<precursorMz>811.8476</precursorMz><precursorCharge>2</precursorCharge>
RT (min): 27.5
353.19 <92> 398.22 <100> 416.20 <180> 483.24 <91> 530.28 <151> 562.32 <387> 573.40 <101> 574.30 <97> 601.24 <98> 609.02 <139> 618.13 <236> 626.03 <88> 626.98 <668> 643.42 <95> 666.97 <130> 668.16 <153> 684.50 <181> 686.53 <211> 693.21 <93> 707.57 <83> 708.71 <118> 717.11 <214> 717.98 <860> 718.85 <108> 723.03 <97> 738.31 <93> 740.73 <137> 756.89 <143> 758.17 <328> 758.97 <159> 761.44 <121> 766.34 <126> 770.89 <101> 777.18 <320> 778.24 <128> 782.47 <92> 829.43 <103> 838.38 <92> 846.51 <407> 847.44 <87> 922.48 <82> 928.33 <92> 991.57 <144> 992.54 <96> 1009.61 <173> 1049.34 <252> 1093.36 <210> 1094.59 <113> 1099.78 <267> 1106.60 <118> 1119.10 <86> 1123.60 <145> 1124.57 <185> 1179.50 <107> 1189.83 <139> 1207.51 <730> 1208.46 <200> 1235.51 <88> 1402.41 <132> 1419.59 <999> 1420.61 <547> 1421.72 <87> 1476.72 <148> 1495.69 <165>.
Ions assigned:
- b3-H2O, 353.19
- y4-H2O, 398.22
- y4, 416.20
- b4-NH3, 483.24
- y5, 530.28
- y9++, 562.32
- y10++, 626.98
- y11++, 684.50
- y6, 686.53
- b6, 777.18
- b6 isotope, 778.24
- y7-NH3, 829.43
- y7, 846.51
- y7 isotope, 847.44
- y8, 1009.61
- b8, 1093.36
- y9-NH3, 1106.60
- y9, 1123.60
- b9, 1207.51
- b9 isotope, 1208.46
- y10-NH3, 1235.51
- b11, 1419.59
- b11 isotope, 1420.61
- b12, 1476.72
Interpretation: (+27.99)-NLDENYC(+57.02)RNPDGK 90%
Elemental formula: C65H99N21O26S; Share of listed intensity explained: 52%; Bonds covered: 10 of 12; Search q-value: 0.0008; Protein: Plasminogen (PLG, P00747); Residues: 318-330; Organism: Homo sapiens; Measured neutral mass: 1621.681 Da; Order not fixed by the main ion series: N1-L2, P10-D11

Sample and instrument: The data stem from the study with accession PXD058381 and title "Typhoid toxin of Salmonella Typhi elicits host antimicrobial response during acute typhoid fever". Origin (species): Homo sapiens. Plasma proteomics of human participants challenged with wild-type toxigenic or toxin-negative Salmonella Typhi, compared with uninfected baseline samples. The study asks which host proteins are released in response to typhoid toxin during bacteraemia. Sample conditions: material: blood plasma, immunodepleted of 14 abundant proteins. Protein cleavage by trypsin. MS2 spectra: CID, acquired on LTQ Orbitrap Elite. Low-resolution MS/MS; allow 0.5 m/z on fragment masses.